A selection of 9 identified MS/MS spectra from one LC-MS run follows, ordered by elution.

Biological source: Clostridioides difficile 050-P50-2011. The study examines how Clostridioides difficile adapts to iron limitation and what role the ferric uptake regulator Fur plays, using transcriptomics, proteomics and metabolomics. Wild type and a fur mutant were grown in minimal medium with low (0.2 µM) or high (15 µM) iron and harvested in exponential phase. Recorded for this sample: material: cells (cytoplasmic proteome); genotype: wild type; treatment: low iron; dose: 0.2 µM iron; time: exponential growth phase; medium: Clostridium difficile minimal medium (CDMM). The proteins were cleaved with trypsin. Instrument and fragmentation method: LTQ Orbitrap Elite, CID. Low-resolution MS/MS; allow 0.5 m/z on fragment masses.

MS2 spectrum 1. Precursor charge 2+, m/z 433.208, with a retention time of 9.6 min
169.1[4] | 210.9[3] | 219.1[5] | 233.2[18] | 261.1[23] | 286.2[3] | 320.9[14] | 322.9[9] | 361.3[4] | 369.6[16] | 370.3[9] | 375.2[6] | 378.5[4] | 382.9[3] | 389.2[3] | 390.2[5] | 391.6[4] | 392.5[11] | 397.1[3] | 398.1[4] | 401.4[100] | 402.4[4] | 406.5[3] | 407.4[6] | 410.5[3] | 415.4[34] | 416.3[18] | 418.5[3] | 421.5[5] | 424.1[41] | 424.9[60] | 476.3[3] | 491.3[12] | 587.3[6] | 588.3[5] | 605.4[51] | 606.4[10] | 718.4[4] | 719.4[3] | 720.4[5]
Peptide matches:
1. M(+15.99)LNTENK (prob. 0.99)
Monoisotopic mass: 864.4011 Da | Explained intensity: 32% | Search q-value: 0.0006 | Observed mass: 864.401 Da
Annotated peaks: 233.2 -> a2, 261.1 -> b2 or y2, 375.2 -> b3, 390.2 -> y3, 424.1 -> parent-H2O 2+, 476.3 -> b4, 491.3 -> y4, 605.4 -> y5, 606.4 -> y5 13C, 718.4 -> y6

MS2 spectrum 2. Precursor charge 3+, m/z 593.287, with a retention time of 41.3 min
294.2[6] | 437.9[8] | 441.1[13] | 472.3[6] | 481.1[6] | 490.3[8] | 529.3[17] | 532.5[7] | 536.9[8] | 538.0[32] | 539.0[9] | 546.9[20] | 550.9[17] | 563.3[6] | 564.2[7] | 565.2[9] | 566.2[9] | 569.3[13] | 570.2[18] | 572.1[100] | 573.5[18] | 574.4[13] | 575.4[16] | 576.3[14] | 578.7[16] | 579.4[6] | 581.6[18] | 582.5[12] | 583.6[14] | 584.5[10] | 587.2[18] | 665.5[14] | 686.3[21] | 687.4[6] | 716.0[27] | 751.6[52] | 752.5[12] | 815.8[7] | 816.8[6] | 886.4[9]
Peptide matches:
1. GHYVANSYSLVPNNDK (prob. 0.90)
Monoisotopic mass: 1776.8431 Da | Explained intensity: 24% | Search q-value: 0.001 | Species: Clostridioides difficile | Observed mass: 1776.839 Da
Annotated peaks: 294.2 -> y5 2+, 472.3 -> y4-H2O, 481.1 -> b9-H2O 2+, 490.3 -> y4 or b9 2+, 538.0 -> b10-H2O 2+, 546.9 -> b10 2+, 570.2 -> y5-NH3, 587.2 -> y5, 686.3 -> y6, 687.4 -> y6 13C, 886.4 -> y8

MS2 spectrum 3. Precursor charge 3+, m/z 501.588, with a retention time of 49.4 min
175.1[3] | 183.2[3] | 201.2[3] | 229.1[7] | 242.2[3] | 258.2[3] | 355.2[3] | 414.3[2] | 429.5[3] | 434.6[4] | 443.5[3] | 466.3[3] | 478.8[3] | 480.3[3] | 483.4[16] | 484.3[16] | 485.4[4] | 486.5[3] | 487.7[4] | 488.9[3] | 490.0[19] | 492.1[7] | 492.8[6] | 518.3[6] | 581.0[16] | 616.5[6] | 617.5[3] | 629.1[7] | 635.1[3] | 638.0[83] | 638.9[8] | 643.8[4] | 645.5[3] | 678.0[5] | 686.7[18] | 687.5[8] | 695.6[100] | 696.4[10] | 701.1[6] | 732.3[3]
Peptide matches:
1. IDNGEIETIAHYK (prob. 0.99)
Monoisotopic mass: 1501.7413 Da | Explained intensity: 62% | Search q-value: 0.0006 | Observed mass: 1501.742 Da
Annotated peaks: 229.1 -> b2, 484.3 -> b9-H2O 2+, 487.7 -> y8 2+, 518.3 -> y4, 581.0 -> y10 2+, 638.0 -> y11 2+, 686.7 -> y12-H2O 2+ or y12-NH3 2+, 695.6 -> y12 2+, 732.3 -> y6

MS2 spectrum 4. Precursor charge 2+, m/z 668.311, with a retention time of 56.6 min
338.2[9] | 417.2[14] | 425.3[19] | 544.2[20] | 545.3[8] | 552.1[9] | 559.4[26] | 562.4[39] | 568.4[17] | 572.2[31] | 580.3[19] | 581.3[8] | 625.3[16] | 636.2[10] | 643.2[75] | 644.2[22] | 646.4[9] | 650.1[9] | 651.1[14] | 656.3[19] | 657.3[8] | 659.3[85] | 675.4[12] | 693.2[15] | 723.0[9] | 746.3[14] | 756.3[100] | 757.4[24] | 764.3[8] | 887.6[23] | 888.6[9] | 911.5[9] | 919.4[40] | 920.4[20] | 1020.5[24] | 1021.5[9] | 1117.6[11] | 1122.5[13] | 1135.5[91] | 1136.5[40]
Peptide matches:
1. SIDTYIAM(+15.99)YDK (prob. 0.99)
Monoisotopic mass: 1334.6064 Da | Explained intensity: 73% | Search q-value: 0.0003 | Observed mass: 1334.607 Da
Annotated peaks: 417.2 -> b4, 425.3 -> y3, 568.4 -> y9 2+, 572.2 -> y4, 580.3 -> b5, 581.3 -> b5 13C, 625.3 -> y5-H2O or y10 2+, 643.2 -> y5, 644.2 -> y5 13C, 659.3 -> parent-H2O 2+, 675.4 -> b6-H2O, 693.2 -> b6, 756.3 -> y6, 757.4 -> y6 13C, 764.3 -> b7, 911.5 -> b8, 919.4 -> y7, 920.4 -> y7 13C, 1020.5 -> y8, 1021.5 -> y8 13C, 1135.5 -> y9, 1136.5 -> y9 13C

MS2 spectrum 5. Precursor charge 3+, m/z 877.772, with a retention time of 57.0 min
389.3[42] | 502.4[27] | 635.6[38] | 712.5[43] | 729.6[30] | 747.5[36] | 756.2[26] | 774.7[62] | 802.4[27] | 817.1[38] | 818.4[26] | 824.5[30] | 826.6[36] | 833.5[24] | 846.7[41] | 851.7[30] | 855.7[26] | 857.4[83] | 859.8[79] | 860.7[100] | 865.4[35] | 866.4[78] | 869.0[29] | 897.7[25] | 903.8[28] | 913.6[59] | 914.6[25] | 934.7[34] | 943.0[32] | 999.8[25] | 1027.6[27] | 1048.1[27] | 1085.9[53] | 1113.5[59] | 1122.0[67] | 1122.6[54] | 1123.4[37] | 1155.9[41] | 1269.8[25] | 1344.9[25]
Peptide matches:
1. TNM(+15.99)TGLLQTDASINAGNSGGPLLNQK (prob. 0.90)
Monoisotopic mass: 2630.2970 Da | Explained intensity: 40% | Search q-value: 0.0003 | Species: Clostridioides difficile | Observed mass: 2630.294 Da
Annotated peaks: 389.3 -> y3, 502.4 -> y4, 635.6 -> y13 2+, 712.5 -> y6, 747.5 -> b7, 774.7 -> b15 2+, 826.6 -> y8, 859.8 -> b17 2+, 903.8 -> b18 2+, 913.6 -> y9, 914.6 -> y9 13C, 943.0 -> y19 2+, 999.8 -> y20 2+, 1027.6 -> y10, 1122.0 -> b23 2+, 1269.8 -> y13

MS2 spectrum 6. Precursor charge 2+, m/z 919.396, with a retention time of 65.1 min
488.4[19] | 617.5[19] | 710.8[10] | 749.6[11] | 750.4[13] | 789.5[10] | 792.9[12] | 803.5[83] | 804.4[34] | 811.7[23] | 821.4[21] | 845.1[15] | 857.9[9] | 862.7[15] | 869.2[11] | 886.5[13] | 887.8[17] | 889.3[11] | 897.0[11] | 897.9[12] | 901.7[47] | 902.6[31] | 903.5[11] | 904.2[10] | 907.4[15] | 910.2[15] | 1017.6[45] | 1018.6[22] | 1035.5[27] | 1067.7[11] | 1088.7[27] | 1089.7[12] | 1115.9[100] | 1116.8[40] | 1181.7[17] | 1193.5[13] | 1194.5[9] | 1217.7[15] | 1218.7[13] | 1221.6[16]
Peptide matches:
1. TDM(+15.99)EQEADVWEEIAR (prob. 0.99)
Monoisotopic mass: 1836.7836 Da | Explained intensity: 52% | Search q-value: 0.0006 | Observed mass: 1836.777 Da
Annotated peaks: 488.4 -> y4, 617.5 -> y5, 750.4 -> b6, 803.5 -> y6, 804.4 -> y6 13C, 811.7 -> y13 2+, 821.4 -> b7, 869.2 -> y14 2+, 902.6 -> y7, 903.5 -> y7 13C, 1017.6 -> y8, 1018.6 -> y8 13C, 1035.5 -> b9, 1088.7 -> y9, 1089.7 -> y9 13C, 1193.5 -> a10, 1217.7 -> y10, 1218.7 -> y10 13C, 1221.6 -> b10

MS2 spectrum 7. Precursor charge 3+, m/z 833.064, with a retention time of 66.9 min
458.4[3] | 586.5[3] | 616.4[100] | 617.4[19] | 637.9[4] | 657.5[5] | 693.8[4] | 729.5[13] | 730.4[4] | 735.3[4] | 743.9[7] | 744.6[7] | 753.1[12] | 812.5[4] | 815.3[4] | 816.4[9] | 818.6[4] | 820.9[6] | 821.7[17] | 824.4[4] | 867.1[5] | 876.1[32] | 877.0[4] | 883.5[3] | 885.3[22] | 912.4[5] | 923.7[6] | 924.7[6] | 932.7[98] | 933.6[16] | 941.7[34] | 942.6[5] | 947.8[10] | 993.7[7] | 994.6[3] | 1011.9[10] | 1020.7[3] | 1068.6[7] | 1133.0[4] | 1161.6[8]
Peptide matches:
1. NTELQANENFIETYTIPENEK (prob. 0.90)
Monoisotopic mass: 2496.1656 Da | Explained intensity: 73% | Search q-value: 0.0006 | Observed mass: 2496.170 Da
Annotated peaks: 458.4 -> b4, 616.4 -> y5, 617.4 -> y5 13C, 637.9 -> b11 2+, 657.5 -> b6, 729.5 -> y6, 730.4 -> y6 13C, 753.1 -> b13 2+, 812.5 -> y7-H2O, 876.1 -> b15-H2O 2+, 883.5 -> b8-NH3, 885.3 -> b15 2+, 932.7 -> b16-H2O 2+, 941.7 -> b16 2+, 947.8 -> y16-H2O 2+, 1011.9 -> y17-H2O 2+ or y17-NH3 2+, 1020.7 -> y17 2+, 1161.6 -> b10

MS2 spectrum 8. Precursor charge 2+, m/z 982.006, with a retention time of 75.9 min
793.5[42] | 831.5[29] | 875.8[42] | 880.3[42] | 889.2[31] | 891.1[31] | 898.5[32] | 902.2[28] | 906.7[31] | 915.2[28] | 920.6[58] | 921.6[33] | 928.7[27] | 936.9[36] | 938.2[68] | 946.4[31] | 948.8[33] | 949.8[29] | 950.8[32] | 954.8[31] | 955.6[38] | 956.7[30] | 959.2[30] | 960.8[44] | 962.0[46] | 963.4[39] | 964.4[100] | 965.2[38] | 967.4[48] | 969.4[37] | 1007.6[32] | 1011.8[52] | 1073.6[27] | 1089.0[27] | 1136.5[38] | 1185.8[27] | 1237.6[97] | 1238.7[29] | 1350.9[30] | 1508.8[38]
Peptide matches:
1. VNQIGTITETLDAIEM(+15.99)AK (prob. 0.90)
Monoisotopic mass: 1961.9980 Da | Explained intensity: 22% | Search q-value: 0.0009 | Species: Clostridioides difficile | Observed mass: 1961.997 Da
Annotated peaks: 793.5 -> y7, 875.8 -> y16 2+, 1007.6 -> y9, 1136.5 -> y10, 1237.6 -> y11, 1238.7 -> y11 13C, 1350.9 -> y12, 1508.8 -> y14

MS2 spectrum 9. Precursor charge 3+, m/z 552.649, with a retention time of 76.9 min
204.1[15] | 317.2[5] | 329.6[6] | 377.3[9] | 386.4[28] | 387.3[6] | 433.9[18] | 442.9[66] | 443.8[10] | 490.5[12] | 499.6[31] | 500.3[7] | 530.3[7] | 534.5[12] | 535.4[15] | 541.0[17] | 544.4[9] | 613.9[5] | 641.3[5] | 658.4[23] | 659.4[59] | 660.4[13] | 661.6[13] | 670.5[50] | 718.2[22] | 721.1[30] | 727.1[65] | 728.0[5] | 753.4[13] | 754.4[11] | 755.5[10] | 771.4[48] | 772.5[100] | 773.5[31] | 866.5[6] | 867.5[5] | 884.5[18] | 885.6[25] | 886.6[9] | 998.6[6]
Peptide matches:
1. NTSQVQILIDNLLGK (prob. 0.99)
Monoisotopic mass: 1654.9254 Da | Explained intensity: 85% | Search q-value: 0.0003 | Observed mass: 1654.925 Da
Annotated peaks: 204.1 -> y2, 317.2 -> y3, 377.3 -> b7-H2O 2+, 386.4 -> b7 2+, 433.9 -> b8-H2O 2+, 442.9 -> b8 2+, 490.5 -> b9-H2O 2+, 499.6 -> b9 2+, 530.3 -> b5, 544.4 -> y5, 658.4 -> b6, 659.4 -> y6, 660.4 -> y6 13C, 670.5 -> b12 2+, 718.2 -> b13-H2O 2+, 721.1 -> y13 2+, 727.1 -> b13 2+, 753.4 -> b7-H2O, 771.4 -> b7 or y14 2+, 772.5 -> y7, 773.5 -> y7 13C, 866.5 -> b8-H2O, 884.5 -> b8, 885.6 -> y8, 886.6 -> y8 13C, 998.6 -> y9